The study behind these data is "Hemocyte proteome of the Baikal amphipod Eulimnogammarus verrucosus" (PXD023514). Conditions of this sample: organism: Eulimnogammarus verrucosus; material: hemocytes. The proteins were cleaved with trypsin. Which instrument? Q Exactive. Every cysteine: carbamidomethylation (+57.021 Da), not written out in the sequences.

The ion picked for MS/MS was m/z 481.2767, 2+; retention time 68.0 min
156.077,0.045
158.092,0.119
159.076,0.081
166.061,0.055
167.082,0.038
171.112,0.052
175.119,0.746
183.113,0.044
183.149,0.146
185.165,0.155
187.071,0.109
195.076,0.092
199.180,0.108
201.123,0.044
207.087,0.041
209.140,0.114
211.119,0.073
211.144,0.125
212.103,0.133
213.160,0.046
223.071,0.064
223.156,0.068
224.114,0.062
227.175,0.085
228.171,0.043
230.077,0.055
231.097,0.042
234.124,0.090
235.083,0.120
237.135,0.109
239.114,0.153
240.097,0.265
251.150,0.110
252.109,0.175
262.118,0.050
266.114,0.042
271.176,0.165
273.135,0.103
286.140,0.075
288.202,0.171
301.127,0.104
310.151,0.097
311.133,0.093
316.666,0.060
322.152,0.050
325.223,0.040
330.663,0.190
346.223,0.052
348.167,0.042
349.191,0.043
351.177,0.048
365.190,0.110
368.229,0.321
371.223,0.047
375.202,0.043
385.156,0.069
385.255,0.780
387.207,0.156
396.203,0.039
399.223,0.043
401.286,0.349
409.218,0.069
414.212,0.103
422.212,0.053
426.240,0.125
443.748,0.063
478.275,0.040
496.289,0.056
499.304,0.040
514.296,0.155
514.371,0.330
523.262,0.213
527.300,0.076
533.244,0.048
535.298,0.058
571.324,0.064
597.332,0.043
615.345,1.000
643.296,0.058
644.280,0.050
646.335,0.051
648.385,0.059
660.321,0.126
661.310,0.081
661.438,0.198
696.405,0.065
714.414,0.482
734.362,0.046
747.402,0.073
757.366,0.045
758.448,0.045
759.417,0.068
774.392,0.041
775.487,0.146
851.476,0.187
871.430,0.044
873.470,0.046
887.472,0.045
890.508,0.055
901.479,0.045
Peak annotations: 175.119 y1 +R, 288.202 y2 +L, 401.286 y3 +I, 514.371 y4 +I, 661.438 y5 +F, 775.487 y6 +N, 890.508 y7 +D, 187.071 b2 +AD, 158.092 y1-NH3, 271.176 y2-NH3, 758.448 y6-NH3, 159.076 a2, 375.202 NFI internal
Sequence: ADNFIILR
Probability: 99%
PTMs: none
Chemical formula: C44H72N12O12
Monoisotopic mass: 960.5393 Da
Precursor error: -0.4 ppm
Intensity explained: 22%
Bonds covered: 7 of 7
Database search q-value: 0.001
Order not shown by the fragments: none